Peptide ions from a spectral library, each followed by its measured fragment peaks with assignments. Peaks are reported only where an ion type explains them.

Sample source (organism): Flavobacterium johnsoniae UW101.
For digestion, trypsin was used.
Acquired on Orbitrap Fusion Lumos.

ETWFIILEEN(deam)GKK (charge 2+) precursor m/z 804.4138
147.112 6.3 y1
159.091 100.0 imm. W
186.123 9.0 int. GK
199.180 5.6 int. II-CO
203.102 4.2 a2
213.086 8.8 b2-H2O
227.175 8.8 int. II
231.097 6.7 b2
233.164 6.1 int. FI-CO
243.133 6.0 int. LE
260.138 3.7 int. TW-CO
261.159 9.9 int. FI
275.207 9.3 y2
288.134 7.0 int. TW
301.150 6.8 int. N(deam)GK
306.159 17.0 int. WF-CO
314.217 2.8 y3-H2O
332.228 34.3 y3
334.154 15.5 int. WF
340.258 2.5 int. IIL
356.217 3.2 int. ILE
374.242 6.3 int. FII
399.165 37.2 b3-H2O
417.176 14.2 b3
429.244 8.2 y4-H2O
430.191 4.5 int. EN(deam)GK
435.200 5.2 int. TWF
447.255 33.2 y4
485.261 2.2 int. ILEE
487.330 2.4 int. FIIL
536.247 3.8 a4
546.233 8.2 b4-H2O
558.288 8.2 y5-H2O
564.244 6.6 b4
576.298 17.7 y5
659.313 2.2 b5-H2O
687.330 7.6 y6-H2O
705.340 19.0 y6
800.417 4.5 y7-H2O
818.424 27.7 y7
913.497 7.9 y8-H2O
931.508 33.6 y8
1026.584 7.0 y9-H2O
1044.592 23.0 y9
1173.656 2.6 y10-H2O
1191.661 12.2 y10
Posterior probability: 99%